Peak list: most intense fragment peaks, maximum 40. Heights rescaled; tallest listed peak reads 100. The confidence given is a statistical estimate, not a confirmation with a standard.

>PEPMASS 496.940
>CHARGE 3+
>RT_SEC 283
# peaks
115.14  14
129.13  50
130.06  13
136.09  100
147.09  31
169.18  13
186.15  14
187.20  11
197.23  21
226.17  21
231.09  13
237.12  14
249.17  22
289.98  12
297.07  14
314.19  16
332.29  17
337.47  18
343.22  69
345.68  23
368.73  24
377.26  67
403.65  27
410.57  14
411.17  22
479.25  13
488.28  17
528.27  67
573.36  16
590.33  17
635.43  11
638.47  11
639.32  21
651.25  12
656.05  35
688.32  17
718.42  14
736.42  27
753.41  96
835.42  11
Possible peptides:
#1 IKTETYPQGQPVK: confident, 99%
Elemental formula: C67H109N17O21 | Theoretical neutral mass: 1487.7984 Da | Neutral mass: 1487.798 Da | Residues the ladder does not order: K2-E4, P7-Q8, G9-V12
Explained peaks: y1 at 147.09 | y5 at 528.27 | y7 at 753.41 | y7 2+ at 377.26 | y12 2+ at 688.32 | b4 2+ at 237.12 | b5 at 573.36 | b6 at 736.42 | b6 2+ at 368.73 | y1-H2O at 129.13 | y6-NH3 at 639.32 | b6-H2O at 718.42 | y3 or b3 at 343.22 | imm Y at 136.09

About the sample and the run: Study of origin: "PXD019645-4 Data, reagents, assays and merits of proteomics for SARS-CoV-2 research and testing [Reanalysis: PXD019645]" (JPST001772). Proteins were digested with trypsin. Mass spectrometer used: Orbitrap Fusion Lumos. Low-resolution MS/MS; allow 0.5 m/z on fragment masses.